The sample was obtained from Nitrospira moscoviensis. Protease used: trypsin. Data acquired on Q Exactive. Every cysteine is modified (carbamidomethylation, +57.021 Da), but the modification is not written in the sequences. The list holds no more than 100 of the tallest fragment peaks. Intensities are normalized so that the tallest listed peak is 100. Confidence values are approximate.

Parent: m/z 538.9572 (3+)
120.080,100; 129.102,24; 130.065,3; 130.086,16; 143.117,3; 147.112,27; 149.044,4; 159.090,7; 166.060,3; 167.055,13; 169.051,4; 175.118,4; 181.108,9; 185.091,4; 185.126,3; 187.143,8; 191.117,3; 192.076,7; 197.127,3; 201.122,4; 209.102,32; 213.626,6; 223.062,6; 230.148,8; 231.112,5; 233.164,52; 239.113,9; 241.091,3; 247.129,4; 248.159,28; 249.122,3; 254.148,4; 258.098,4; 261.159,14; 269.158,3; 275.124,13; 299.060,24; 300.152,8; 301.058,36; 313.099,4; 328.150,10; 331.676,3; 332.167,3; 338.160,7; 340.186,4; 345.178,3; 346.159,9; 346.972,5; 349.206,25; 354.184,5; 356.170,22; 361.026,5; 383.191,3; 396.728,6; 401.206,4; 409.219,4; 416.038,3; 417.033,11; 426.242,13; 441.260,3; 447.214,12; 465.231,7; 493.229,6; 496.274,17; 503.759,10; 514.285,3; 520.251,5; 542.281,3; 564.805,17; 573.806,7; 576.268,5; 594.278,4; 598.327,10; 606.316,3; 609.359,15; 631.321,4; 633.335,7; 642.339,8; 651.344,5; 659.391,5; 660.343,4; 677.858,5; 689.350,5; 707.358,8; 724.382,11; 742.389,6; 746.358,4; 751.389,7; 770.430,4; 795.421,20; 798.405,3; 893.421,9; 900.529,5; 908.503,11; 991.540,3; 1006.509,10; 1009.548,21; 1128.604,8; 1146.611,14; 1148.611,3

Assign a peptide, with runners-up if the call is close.
IFAHHTIADLFTTK [firm]

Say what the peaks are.
120.080: immonium F, 233.164: a2, 209.102: internal-AH, 248.159: y2, 147.112: y1, 349.206: y3, 129.102: y1-H2O, 356.170: internal-FAH, 1009.548: y9, 795.421: y7, 496.274: y4, 564.805: y10-H2O++, 130.086: y1-NH3, 609.359: y5, 1146.611: y10, 261.159: b2, 275.124: internal-HH, 908.503: y8, 724.382: y6, 503.759: b9++, 1006.509: b9, 239.113: internal-HT, 181.108: internal-AH-CO, 346.159: internal-AHH, 707.358: b6, 230.148: y2-H2O, 1128.604: y10-H2O, 300.152: internal-IAD, 642.339: y11++, 573.806: y10++, 633.335: y11-H2O++, 751.389: y13++, 493.229: internal-FAHH, 742.389: y13-H2O++, 689.350: b6-H2O, 677.858: y12++, 354.184: b6++, 231.112: internal-FT-H2O, 247.129: internal-HH-CO, 345.178: b6-H2O++, 185.126: internal-IA, 249.122: internal-FT, 606.316: b5, 991.540: y9-H2O

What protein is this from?
NAD-dependent aldehyde dehydrogenase (NITMOv2_4299, A0A0K2GIB6), residues 288 to 301.

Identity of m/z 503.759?
For m/z 503.759, the assignment is b9++: the first 9 residues (IFAHHTIAD), charge 2+.

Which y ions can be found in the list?
y1, y2, y3, y4, y5, y6, y7, y8, y9, y10, y11, y12 and y13.